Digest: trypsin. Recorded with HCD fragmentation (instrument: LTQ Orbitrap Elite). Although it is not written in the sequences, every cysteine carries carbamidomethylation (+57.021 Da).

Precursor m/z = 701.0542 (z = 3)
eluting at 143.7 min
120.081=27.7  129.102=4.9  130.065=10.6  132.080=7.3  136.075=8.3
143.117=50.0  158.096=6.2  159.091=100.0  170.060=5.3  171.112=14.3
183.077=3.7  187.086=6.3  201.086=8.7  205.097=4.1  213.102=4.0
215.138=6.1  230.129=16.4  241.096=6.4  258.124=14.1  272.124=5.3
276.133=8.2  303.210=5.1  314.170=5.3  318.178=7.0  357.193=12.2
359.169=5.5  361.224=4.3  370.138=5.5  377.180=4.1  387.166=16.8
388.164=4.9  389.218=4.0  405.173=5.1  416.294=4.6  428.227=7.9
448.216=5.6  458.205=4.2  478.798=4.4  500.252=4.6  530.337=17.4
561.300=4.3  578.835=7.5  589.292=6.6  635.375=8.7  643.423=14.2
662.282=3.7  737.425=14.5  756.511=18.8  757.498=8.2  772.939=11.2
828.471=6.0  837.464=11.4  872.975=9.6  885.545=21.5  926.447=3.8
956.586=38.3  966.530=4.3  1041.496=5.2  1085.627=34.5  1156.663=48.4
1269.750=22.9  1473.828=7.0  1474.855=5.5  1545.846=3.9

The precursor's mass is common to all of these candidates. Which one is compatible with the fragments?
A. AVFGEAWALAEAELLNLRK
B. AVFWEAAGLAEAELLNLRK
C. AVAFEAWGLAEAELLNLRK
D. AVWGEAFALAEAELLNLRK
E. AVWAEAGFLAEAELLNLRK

The peptide is AVWAEAGFLAEAELLNLRK (E).

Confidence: 99%
Interpreted peaks: 120.081: F immonium | 129.102: y1-H2O | 143.117: a2 | 159.091: W immonium | 171.112: b2 | 183.077: internal AE-H2O | 201.086: internal AE | 205.097: internal GF | 230.129: internal WA-CO | 258.124: internal WA | 272.124: internal AEA | 276.133: internal AGF | 303.210: y2 | 314.170: internal LAE | 318.178: internal GFL | 357.193: b3 | 387.166: internal WAE | 389.218: internal AGFL | 405.173: internal EAGF | 416.294: y3 | 428.227: b4 | 458.205: internal WAEA | 478.798: y8++ | 530.337: y4 | 578.835: y10++ | 635.375: y11++ | 643.423: y5 | 737.425: y13++ | 756.511: y6 | 772.939: y14++ | 837.464: y15++ | 872.975: y16++ | 885.545: y7 | 956.586: y8 | 1085.627: y9 | 1156.663: y10 | 1269.750: y11 | 1473.828: y13